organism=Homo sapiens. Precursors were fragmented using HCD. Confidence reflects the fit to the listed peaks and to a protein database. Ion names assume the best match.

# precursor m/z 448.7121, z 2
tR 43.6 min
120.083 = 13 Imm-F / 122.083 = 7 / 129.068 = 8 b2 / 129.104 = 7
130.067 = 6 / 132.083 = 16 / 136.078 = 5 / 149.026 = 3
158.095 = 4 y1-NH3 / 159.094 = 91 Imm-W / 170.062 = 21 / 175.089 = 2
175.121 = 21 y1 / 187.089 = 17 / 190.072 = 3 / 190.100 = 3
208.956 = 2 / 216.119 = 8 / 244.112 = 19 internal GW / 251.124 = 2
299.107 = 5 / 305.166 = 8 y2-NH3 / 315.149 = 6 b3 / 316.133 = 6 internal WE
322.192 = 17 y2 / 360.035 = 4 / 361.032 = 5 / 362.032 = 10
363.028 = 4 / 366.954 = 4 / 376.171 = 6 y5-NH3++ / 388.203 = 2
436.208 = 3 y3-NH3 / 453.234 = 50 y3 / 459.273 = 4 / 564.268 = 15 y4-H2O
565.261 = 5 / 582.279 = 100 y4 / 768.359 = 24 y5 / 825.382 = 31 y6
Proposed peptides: {"AGWEMFR": "99%"}
Elemental formula: C41H57N11O10S
Monoisotopic mass: 895.4011 Da
Share of listed intensity explained: 75%
Bonds covered: 6 of 6
From protein: tRNA N6-adenosine threonylcarbamoyltransferase (OSGEP, Q9NPF4)
Neutral mass: 895.410 Da
Residues the ladder does not order: none